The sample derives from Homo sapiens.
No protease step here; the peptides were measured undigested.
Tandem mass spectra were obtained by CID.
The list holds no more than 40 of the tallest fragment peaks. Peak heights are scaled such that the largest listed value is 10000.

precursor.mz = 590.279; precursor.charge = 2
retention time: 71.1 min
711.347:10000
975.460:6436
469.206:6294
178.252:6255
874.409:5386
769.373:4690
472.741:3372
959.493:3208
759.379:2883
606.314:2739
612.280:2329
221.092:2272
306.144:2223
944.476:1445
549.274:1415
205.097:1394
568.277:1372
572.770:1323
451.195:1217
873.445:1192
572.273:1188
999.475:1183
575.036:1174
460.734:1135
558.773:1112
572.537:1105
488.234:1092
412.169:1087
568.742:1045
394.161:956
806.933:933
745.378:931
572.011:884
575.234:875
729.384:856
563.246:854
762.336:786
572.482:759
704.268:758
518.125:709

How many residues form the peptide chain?
Residue count: 9.

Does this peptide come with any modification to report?
Yes, list oxidation on M3.

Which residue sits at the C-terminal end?
That is tryptophan (W).

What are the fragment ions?
y1 205.097 | y2 306.144 | y3-18 451.195 | y3 469.206 | b8^2+ 488.234 | y4 568.277 | b5 612.280 | b6 711.347 | b7 874.409 | b8 975.460

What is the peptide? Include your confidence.
1) HLM(ox)DVVYTW (high)
Probable second peptide in the scan: YTLVEYETY, charge 2, m/z 590.77; its peaks: y3 412.169 | y4 575.234 | b5 606.314 | b6 769.373